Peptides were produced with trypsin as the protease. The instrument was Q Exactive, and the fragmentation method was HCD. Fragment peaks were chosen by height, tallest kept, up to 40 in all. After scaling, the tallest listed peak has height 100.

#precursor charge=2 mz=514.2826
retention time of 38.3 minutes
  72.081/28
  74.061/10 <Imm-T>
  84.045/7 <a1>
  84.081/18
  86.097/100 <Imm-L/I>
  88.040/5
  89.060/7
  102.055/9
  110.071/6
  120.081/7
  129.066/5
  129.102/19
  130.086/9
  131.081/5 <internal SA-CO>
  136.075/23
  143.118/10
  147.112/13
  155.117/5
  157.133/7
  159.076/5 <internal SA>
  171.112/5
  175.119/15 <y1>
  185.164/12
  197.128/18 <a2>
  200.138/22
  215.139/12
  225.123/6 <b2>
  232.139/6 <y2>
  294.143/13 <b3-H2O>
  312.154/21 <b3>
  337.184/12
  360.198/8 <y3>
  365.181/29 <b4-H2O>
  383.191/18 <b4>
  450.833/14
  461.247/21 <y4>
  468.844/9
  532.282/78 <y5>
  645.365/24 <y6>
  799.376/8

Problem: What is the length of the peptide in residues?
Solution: Its length is 10 residues.

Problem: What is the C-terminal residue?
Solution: Residue: arginine (R).

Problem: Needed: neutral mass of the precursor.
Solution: 1026.551 Da, i.e. (m/z − 1.00728) × 2.

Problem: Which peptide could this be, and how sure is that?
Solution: (-17.03)-QISAIATQGR, confident, 99%

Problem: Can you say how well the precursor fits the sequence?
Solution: +4.7 ppm, based on a calculated m/z of 514.2802.